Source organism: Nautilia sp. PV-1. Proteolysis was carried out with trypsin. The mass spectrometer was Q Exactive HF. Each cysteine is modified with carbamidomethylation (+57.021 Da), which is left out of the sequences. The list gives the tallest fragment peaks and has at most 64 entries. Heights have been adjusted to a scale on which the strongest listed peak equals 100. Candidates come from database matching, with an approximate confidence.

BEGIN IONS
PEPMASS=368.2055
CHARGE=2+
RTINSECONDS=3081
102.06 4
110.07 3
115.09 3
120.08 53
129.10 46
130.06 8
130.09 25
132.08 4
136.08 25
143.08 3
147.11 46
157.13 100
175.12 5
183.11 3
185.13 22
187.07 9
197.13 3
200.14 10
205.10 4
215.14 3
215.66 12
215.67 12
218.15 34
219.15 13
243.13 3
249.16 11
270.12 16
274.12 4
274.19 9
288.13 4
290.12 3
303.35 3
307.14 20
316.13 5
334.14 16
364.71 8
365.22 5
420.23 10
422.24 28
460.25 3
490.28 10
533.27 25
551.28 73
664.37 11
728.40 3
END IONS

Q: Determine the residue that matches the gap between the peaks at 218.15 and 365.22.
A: The interval measures 147.07 and matches phenylalanine (F), residue mass 147.07.

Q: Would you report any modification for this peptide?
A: The answer is no.

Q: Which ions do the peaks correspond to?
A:
y(1) 147.11
y(2) 218.15
y(3) 365.22
y(4) 422.24
y(5) 551.28
y(6) 664.37
b(2) 185.13
y(1)-18 129.10
y(1)-17 130.09
y(2)-18 200.14
y(5)-18 533.27
a(2) 157.13
internal EG 187.07
internal GF 205.10
internal LE-28 215.14
internal LE 243.13
internal EGF-18 316.13
internal EGF 334.14
imm(E) 102.06
imm(F) 120.08

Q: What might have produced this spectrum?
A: ALEGFAK 0.99